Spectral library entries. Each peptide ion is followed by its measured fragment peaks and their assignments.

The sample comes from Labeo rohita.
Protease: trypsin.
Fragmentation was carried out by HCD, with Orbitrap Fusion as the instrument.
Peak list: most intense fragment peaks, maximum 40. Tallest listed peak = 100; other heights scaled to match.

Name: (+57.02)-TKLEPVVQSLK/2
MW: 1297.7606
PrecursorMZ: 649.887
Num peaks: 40
110.0698 6
129.1007 65 y(1)-H2O
130.0850 7 y(1)-NH3
131.0800 18 a(1)
136.0741 6
141.0645 8
141.1008 11
147.1111 14 y(1)
173.4639 12
173.4831 7
183.1112 7
183.1474 8
186.1220 8
198.1219 19
200.1375 10 internal VQ-CO
213.1215 27
228.1322 14 internal VQ
242.1477 31
269.1591 10 b(2)-H2O
270.1796 9
287.1691 50 b(2)
382.2426 8 b(3)-H2O
399.2206 14
400.2524 20 b(3)
438.2685 8
459.2642 6
475.2833 10 y(4)
529.2947 14 b(4)
543.2532 11
570.8491 12 y(10)++
574.3525 13 y(5)
585.3215 6
656.3365 9
694.3970 7
727.3692 14
770.4728 80 y(7)
881.5037 10 y(8)-H2O
899.5145 45 y(8)
1012.5970 100 y(9)
1019.5033 10
Assignment confidence: fairly high

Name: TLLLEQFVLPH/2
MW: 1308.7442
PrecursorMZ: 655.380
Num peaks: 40
120.0794 15 imm. F
129.1010 29
136.0744 21
147.1112 15
156.0755 29 y(1)
157.0952 16
159.0904 44
169.1319 13
173.1275 15
173.4642 65
173.4830 41
187.1425 100 a(2)
197.1272 16 b(2)-H2O
199.1787 20 internal LL-CO
215.1373 93 b(2)
227.1727 11 internal LL
235.1169 25 y(2)-H2O
253.1273 93 y(2)
302.1099 11
328.2209 27 b(3)
343.2332 17
355.1917 17
366.2109 21 y(3)
383.1892 25
458.1991 12
524.2086 11
535.2831 21
611.7582 13
612.3420 11 y(5)
637.3301 12
667.4088 26
737.3730 38
780.4952 12
850.4596 11
851.4534 16
856.3480 10
869.4426 20 y(7)
956.4250 17
965.4706 19
982.5357 18 y(8)
Assignment confidence: high

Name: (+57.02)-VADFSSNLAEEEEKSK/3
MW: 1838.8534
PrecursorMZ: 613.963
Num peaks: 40
110.0703 16
120.0796 26 imm. F
129.1011 100 a(1)
136.0746 30
147.1117 12 y(1)
173.4658 31
173.4843 9
175.1176 16
200.1379 37 a(2)
223.1540 9
228.1323 29 b(2)
235.1065 14 internal FS
251.1479 9
261.1176 9
272.1693 24
329.1431 9
343.1589 13 b(3)
374.2076 14
571.2846 10
579.3207 14
601.3351 16
605.8267 43
650.3583 9
676.3284 9
747.4062 12
749.3589 16 y(6)
772.3786 15
796.4033 15
801.4507 46
806.8612 10 y(14)++
824.3785 21
842.3823 9 y(15)++
852.9449 11
878.4048 20 y(7)
887.4071 11
900.5223 14
949.4388 35 y(8)
971.5547 22
987.4482 15
1062.5261 9 y(9)
Assignment confidence: fairly high